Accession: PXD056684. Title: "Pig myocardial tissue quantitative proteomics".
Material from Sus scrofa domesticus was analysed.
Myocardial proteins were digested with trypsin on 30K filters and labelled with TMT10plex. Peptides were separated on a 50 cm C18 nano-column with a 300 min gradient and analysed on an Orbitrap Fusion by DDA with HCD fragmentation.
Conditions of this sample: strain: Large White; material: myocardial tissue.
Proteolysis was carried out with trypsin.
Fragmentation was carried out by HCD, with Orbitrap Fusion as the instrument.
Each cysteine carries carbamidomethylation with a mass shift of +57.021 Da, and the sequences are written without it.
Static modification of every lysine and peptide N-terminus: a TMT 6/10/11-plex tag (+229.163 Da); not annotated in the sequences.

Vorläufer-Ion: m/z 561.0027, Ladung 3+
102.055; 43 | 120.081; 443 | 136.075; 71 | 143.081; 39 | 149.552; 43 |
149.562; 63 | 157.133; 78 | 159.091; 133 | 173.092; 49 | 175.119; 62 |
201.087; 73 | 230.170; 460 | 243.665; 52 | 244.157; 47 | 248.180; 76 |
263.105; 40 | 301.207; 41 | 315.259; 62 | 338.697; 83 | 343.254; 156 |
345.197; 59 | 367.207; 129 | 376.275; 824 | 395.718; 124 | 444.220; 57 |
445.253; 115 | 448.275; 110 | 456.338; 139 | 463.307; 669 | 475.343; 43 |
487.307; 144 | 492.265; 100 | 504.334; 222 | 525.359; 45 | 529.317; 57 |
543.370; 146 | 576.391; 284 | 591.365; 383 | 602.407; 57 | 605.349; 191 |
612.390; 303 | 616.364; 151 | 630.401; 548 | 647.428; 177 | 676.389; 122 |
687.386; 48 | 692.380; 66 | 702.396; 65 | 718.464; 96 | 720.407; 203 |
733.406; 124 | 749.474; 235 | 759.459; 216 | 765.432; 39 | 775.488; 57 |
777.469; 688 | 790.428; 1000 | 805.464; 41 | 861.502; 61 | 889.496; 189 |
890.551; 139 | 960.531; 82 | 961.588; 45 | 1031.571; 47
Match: LLSSFLAESQK [99%]
Mods: only the fixed ones; Formula: C71[13C]8H131N15[15N]2O22; Error: -0.1 ppm; Matched intensity: 53%; Order not shown by the fragments: none
Fragment annotation: {"imm(E)": 102.055, "imm(F)": 120.081, "internal-AE-CO": 173.092, "internal-AE": 201.087, "tag ion": 230.170, "y2-NH3++": 244.157, "a1": 315.259, "b1": 343.254, "y1": 376.275, "b2": 456.338, "y2-NH3": 487.307, "y2": 504.334, "b3-H2O": 525.359, "b3": 543.370, "y3": 591.365, "a4": 602.407, "b4-H2O": 612.390, "b4": 630.401, "y4-H2O": 702.396, "y4": 720.407, "a5": 749.474, "b5-H2O": 759.459, "b5": 777.469, "b6": 890.551, "b7": 961.588}
Probably mixed in: DFLAGGVAAAISK (3+, m/z 560.00): y2 463.307, b2 492.265, y3 576.391, b3 605.349, y4 647.428, b4 676.389, y5 718.464, b5 733.406, b6 790.428, b7 889.496, b8 960.531, b9 1031.571